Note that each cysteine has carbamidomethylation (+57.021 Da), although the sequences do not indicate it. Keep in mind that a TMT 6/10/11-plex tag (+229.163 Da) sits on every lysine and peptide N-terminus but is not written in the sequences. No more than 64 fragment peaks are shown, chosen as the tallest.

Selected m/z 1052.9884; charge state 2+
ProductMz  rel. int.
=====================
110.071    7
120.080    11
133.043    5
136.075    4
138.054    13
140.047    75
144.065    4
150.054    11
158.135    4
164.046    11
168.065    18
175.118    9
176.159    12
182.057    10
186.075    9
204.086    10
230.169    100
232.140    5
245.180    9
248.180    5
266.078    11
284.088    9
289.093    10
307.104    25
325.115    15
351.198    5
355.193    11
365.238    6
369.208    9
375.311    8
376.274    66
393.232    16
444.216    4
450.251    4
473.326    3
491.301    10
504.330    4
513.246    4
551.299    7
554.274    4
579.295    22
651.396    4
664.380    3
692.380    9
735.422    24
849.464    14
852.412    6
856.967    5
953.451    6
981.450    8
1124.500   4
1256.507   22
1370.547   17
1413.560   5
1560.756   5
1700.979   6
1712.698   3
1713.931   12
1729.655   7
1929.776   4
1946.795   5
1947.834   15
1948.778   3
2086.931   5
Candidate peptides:
- YGELCECDNPFDK: 0.99
Modified residues: only the fixed ones
Chemical formula: C85[13C]8H139N19[15N]2O30S2
Monoisotopic mass: 2103.9647 Da
Explained intensity: 46%
Bonds covered: 10 of 12
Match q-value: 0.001
From protein: Integrin beta (NEMVEDRAFT_v1g91193, A7RRW0)
Protein positions: 449-461
Measured neutral mass: 2103.962 Da
Residues whose order the peaks leave open: C7-D8, P10-F11
Explained peaks: {"120.08": "immonium F", "133.04": "immonium C(cam)", "136.08": "immonium Y", "230.17": "whole tag", "365.24": "a(1)", "376.27": "y(1)", "393.23": "b(1)", "450.25": "b(2)", "491.30": "y(2)", "551.30": "a(3)", "579.30": "b(3)", "664.38": "a(4)", "692.38": "b(4)", "735.42": "y(4)", "849.46": "y(5)", "852.41": "b(5)", "953.45": "a(6)", "981.45": "b(6)", "1256.51": "b(8)", "1370.55": "b(9)"}

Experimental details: Species of origin: Nematostella vectensis. Experimental condition: material: decellularized mesoglea (extracellular matrix). Digestion of the proteins employed trypsin. Note that the instrument was Q Exactive.